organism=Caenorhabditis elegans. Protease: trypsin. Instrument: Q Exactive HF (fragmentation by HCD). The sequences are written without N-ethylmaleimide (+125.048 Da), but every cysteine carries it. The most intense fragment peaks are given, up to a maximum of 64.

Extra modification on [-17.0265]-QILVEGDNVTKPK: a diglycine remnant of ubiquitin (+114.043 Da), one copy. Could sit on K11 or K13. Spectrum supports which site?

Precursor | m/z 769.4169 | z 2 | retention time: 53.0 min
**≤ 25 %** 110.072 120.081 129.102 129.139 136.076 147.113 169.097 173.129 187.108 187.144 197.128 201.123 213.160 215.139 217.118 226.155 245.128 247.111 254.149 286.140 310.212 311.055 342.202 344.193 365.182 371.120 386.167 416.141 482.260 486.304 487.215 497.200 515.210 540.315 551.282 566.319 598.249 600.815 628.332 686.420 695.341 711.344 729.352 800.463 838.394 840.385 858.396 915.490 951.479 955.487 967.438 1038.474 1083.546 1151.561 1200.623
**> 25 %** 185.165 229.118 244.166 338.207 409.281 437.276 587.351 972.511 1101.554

The modification sits at K11, so the peptide is [-17.0265]-QILVEGDNVTK[+114.0429]PK. Agreement with y1 at 147.113 and y2 at 244.166 is found for K11 but not for K13.

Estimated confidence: 99%
Annotation: 129.102 is y1-H2O, 147.113 is y1, 173.129 is int VT-CO, 185.165 is int LV-CO, 197.128 is a2, 201.123 is int VT, 213.160 is int LV, 226.155 is y2-H2O, 229.118 is int VE, 244.166 is y2, 286.140 is int VEG, 310.212 is a3, 338.207 is b3, 342.202 is int LVE, 344.193 is int TK[+114.0429], 386.167 is int GDNV, 409.281 is a4, 416.141 is int EGDN, 437.276 is b4, 486.304 is y3, 540.315 is int VTK[+114.0429]P, 551.282 is y9++, 566.319 is b5, 587.351 is y4, 600.815 is y10++, 686.420 is y5, 800.463 is y6, 915.490 is y7, 951.479 is b9, 955.487 is y8-NH3, 972.511 is y8, 1083.546 is y9-H2O, 1101.554 is y9, 1200.623 is y10